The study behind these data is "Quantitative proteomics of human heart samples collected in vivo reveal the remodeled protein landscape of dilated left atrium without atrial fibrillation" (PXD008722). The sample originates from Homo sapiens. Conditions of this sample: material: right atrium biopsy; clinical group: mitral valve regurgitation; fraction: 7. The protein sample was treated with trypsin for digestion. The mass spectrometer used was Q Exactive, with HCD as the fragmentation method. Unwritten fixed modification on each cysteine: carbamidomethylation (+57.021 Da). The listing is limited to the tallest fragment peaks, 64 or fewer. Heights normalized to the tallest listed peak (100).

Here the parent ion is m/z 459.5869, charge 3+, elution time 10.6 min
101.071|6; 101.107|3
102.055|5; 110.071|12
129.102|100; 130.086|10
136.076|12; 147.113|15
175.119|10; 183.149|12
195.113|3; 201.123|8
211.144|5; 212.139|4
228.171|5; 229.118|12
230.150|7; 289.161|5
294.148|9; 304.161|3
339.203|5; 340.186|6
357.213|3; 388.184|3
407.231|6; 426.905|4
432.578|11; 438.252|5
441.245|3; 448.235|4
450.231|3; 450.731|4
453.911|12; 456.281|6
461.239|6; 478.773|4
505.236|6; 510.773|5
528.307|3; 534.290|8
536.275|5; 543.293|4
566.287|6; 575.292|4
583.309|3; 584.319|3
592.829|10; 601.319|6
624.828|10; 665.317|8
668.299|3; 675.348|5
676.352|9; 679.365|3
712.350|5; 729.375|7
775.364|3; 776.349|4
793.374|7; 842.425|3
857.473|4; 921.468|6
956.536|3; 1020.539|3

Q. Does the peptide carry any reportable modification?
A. Yes. To be listed: oxidation on M10.

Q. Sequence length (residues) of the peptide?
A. The peptide has 11 residues.

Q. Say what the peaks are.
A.
mz,ion
147.113,y1
294.148,y2
407.231,y3
536.275,y4
665.317,y5
793.374,y6
921.468,y7
461.239,y7²⁺
1020.539,y8
510.773,y8²⁺
575.292,y9²⁺
624.828,y10²⁺
228.171,b2
357.213,b3
456.281,b4
129.102,y1-H2O
130.086,y1-NH3
230.150,y2-CH4SO
601.319,y5-CH4SO
729.375,y6-CH4SO
775.364,y6-H2O
776.349,y6-NH3
388.184,y6-H2O²⁺
857.473,y7-CH4SO
956.536,y8-CH4SO
478.773,y8-CH4SO²⁺
543.293,y9-CH4SO²⁺
566.287,y9-H2O²⁺
592.829,y10-CH4SO²⁺
211.144,b2-NH3
339.203,b3-H2O
340.186,b3-NH3
101.107,a1
438.252,prec-CH4SO³⁺
453.911,prec-NH3³⁺
101.071,Q immonium
102.055,E immonium

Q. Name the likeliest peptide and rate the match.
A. KVEVKQEEIM(+15.99)K, firm, 99%